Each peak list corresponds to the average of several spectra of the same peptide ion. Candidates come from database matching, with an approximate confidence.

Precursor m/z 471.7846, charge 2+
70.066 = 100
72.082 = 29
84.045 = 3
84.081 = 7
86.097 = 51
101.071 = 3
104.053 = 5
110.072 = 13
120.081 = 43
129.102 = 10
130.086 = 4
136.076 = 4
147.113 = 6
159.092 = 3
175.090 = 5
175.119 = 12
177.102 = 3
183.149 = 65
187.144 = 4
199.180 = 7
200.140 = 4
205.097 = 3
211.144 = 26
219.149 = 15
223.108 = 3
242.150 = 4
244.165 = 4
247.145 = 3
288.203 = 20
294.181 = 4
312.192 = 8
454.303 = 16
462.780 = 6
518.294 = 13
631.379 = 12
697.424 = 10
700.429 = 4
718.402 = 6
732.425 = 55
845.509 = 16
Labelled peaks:
175.119,y(1)
288.203,y(2)
518.294,y(4)
631.379,y(5)
732.425,y(6)
845.509,y(7)
211.144,b(2)
312.192,b(3)
294.181,b(3)-18
183.149,a(2)
462.780,p-18^2+
70.066,immonium P
84.045,immonium E-18
86.097,immonium L/I
Interpretation: PLTITEIR
Match confidence: very high, 99%
PTMs: none
Elemental formula: C42H75N11O13
Calculated mass: 941.5546 Da
Share of listed intensity explained: 64%
Protein match: Putative xanthine dehydrogenase iron-sulfur-binding subunit XdhC (xdhC, Q46801)
Position in protein: 125-132
Organism: Escherichia coli
Order taken from the database: T5-E6

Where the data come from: Source species: Escherichia coli. Peptides were fragmented with HCD.